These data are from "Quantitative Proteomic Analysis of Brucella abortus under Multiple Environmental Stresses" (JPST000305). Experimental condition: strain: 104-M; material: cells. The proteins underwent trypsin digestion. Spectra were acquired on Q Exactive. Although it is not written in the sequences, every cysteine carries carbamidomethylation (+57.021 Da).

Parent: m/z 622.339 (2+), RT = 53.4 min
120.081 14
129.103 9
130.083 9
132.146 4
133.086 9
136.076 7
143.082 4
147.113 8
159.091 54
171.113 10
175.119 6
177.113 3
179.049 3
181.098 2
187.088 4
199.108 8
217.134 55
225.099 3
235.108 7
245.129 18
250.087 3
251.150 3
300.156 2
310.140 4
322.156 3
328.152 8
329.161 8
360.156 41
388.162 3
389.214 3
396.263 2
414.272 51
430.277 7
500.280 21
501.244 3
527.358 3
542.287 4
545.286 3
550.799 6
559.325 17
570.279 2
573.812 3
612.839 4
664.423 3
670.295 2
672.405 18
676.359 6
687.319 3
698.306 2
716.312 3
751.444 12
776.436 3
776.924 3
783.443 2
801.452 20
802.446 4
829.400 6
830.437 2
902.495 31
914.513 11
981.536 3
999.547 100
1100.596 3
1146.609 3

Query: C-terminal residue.
That is arginine (R).

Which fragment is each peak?
m/z 175.119: y1 +R
m/z 430.277: y4 +IAA
m/z 559.325: y5 +E
m/z 672.405: y6 +I
m/z 801.452: y7 +E
m/z 902.495: y8 +T
m/z 999.547: y9 +P
m/z 500.280: y9++
m/z 1146.609: y10 +F
m/z 573.812: y10++
m/z 245.129: b2 +PF
m/z 783.443: y7-H2O
m/z 981.536: y9-H2O
m/z 217.134: a2
m/z 143.082: int. AA
m/z 171.113: int. PT-CO
m/z 181.098: int. PT-H2O
m/z 199.108: int. PT
m/z 310.140: int. PTE-H2O
m/z 328.152: int. PTE
m/z 570.279: int. PTEIE
m/z 120.081: immonium F

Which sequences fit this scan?
PFPTEIEIAAR (very high)

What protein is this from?
DUF2125 domain-containing protein (BruAb1_1965, Q57AR5), residues 141 to 151.